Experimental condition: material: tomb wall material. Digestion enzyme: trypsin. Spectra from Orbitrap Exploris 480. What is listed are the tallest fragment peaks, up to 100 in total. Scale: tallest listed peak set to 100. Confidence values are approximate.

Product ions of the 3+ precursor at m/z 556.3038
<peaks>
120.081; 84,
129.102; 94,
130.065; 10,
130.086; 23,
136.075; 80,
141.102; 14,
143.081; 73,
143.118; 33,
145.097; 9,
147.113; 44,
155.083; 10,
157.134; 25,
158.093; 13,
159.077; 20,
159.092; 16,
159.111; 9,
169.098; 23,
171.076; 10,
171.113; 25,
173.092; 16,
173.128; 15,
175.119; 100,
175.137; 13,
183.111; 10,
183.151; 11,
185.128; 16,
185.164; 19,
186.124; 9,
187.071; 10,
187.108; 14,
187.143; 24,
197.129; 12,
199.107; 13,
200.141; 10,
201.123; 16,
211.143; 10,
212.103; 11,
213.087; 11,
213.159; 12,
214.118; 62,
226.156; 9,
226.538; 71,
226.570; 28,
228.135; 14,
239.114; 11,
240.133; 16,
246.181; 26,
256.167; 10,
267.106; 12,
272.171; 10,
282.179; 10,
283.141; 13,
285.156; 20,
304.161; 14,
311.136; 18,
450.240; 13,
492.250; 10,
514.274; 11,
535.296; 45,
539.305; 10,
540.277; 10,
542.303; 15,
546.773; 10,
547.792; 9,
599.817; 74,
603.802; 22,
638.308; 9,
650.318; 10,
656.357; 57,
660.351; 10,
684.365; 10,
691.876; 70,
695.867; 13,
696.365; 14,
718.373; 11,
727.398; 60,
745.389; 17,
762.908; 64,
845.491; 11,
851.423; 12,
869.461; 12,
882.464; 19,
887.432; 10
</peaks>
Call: AAAAALEGISRNPGAAAR 0.95
Modified residues: none
Molecular formula: C69H119N25O23
Precursor mass error: -0.9 ppm
Matched intensity: 32%
Backbone bonds with an ion: 8 of 17
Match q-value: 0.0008
Measured neutral mass: 1665.890 Da
Order taken from the database: A5-L6, G8-I9, S10-N12, P13-A17
Ion assignments: 143.081 [b2]; 158.093 [y1-NH3]; 175.119 [y1]; 186.124 [a3]; 214.118 [b3]; 256.167 [internal AAL]; 285.156 [b4]; 450.240 [y9++]; 535.296 [y11++]; 542.303 [y6]; 599.817 [y12++]; 691.876 [y14++]; 727.398 [y15++]; 762.908 [y16++]